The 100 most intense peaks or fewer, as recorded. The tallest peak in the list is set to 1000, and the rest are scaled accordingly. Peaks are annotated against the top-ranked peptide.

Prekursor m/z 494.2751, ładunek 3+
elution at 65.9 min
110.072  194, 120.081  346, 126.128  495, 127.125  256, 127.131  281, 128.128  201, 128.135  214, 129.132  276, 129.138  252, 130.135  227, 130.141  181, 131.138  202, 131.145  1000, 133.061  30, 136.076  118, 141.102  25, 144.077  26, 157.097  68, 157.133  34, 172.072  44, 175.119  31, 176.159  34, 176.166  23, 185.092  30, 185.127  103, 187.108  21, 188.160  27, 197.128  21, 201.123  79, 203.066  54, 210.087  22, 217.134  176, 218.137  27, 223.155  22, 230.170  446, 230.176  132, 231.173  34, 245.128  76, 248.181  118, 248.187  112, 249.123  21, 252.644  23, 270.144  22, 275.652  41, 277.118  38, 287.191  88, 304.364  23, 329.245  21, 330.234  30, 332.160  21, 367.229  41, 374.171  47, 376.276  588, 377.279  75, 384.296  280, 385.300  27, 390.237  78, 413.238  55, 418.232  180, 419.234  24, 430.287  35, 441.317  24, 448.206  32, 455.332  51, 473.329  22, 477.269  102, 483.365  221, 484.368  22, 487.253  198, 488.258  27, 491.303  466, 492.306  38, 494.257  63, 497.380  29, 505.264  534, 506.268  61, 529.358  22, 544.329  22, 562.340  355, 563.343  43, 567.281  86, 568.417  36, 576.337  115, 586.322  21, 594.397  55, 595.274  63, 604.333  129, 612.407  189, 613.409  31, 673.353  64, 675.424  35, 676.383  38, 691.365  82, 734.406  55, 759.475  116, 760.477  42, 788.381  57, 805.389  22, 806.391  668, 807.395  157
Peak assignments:
| m/z | ion |
|---|---|
| 376.276 | y1 |
| 491.303 | y2 |
| 562.340 | y3 |
| 675.424 | y4 |
| 287.191 | b1 |
| 418.232 | b2 |
| 505.264 | b3 |
| 604.333 | b4 |
| 691.365 | b5 |
| 806.391 | b6 |
| 544.329 | y3-H2O |
| 487.253 | b3-H2O |
| 586.322 | b4-H2O |
| 673.353 | b5-H2O |
| 788.381 | b6-H2O |
| 390.237 | a2 |
| 477.269 | a3 |
| 576.337 | a4 |
| 157.133 | internal-LA-CO |
| 185.127 | internal-LA |
| 187.108 | internal-SV |
| 203.066 | internal-SD |
| 230.170 | tag ion |
| 126.128 | tag reporter |
| 127.125 | tag reporter |
| 127.131 | tag reporter |
| 128.128 | tag reporter |
| 128.135 | tag reporter |
| 129.132 | tag reporter |
| 129.138 | tag reporter |
| 130.135 | tag reporter |
| 130.141 | tag reporter |
| 131.138 | tag reporter |
| 131.145 | tag reporter |
| 231.173 | tag ion iso1 |
| 377.279 | y1 iso1 |
| 419.234 | b2 iso1 |
| 488.258 | b3-H2O iso1 |
| 492.306 | y2 iso1 |
| 506.268 | b3 iso1 |
| 563.343 | y3 iso1 |
| 807.395 | b6 iso1 |
Best match: [+229.1629]-GMSVSDLADK[+229.1629] (99%)
PTMs: a TMT 6/10/11-plex tag on the N-terminus and a TMT 6/10/11-plex tag on K10 | Elemental formula: C57[13C]8H111N13[15N]2O21S | Mass error: +1.8 ppm | Explained intensity: 69% | Backbone bonds with an ion: 9 of 9 | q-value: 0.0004 | Species: Homo sapiens | Measured neutral mass: 1479.803 Da | Residues whose order the peaks leave open: none

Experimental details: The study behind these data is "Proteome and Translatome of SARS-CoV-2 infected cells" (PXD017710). The biological material was derived from Homo sapiens. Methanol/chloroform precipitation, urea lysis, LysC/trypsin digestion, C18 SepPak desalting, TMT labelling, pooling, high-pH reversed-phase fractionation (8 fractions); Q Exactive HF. Recorded for this sample: run type: fraction series; material: cells; fraction: 4. Protein cleavage by trypsin. Run on Q Exactive HF, fragmented with HCD.